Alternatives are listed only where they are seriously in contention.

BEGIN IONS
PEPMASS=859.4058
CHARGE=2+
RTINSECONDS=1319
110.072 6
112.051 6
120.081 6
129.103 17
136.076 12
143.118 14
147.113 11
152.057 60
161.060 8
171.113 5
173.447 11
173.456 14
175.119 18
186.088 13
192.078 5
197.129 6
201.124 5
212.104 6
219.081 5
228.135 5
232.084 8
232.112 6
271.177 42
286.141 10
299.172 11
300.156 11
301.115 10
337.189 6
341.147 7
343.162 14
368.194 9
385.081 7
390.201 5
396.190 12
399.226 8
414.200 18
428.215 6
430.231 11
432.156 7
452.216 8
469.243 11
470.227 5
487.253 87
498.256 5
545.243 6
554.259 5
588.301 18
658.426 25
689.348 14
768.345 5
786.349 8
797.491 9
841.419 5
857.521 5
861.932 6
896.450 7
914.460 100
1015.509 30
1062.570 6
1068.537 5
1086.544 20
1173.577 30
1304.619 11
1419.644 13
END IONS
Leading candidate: AGGIDMSATPQTTPNEK, probability 99%
Calculated mass: 1716.7989 Da
Mass error: -1.1 ppm
Bond coverage: 12 of 16
Ion assignments:
| m/z | ion |
|---|---|
| 914.460 | y8 |
| 487.253 | y4 |
| 271.177 | a4 |
| 1015.509 | y9 |
| 1173.577 | y11 |
| 1086.544 | y10 |
| 414.200 | b5 |
| 588.301 | y5 |
| 129.103 | y1-H2O |
| 143.118 | int. GI-CO |
| 689.348 | y6 |
| 343.162 | int. GGID |
| 186.088 | b3 |
| 1419.644 | y13 |
| 396.190 | b5-H2O |
| 469.243 | y4-H2O |
| 299.172 | b4 |
| 1304.619 | y12 |
| 300.156 | int. TTP |
| 147.113 | y1 |
| 286.141 | int. GID |
| 786.349 | b9-H2O |
| 896.450 | y8-H2O |
| 341.147 | int. PNE |
| 428.215 | int. TPQT |
| 212.104 | int. PN |
| 545.243 | b6 |
| 390.201 | y3 |
| 171.113 | int. GI |
| 1068.537 | y10-H2O |
| 228.135 | int. GGI |
| 219.081 | int. MS |
| 470.227 | y4-NH3 |

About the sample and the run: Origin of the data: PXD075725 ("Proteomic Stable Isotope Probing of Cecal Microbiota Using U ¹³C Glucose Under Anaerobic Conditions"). The sample: organism: mouse cecal microbiota; treatment: 100% U-13C glucose labelling; medium: deoxygenated M9 medium with 0.3 g/L sodium thioglycolate; setting: anaerobic incubation. Proteolysis was carried out with trypsin. Acquisition details: instrument Orbitrap Fusion Lumos, fragmentation HCD.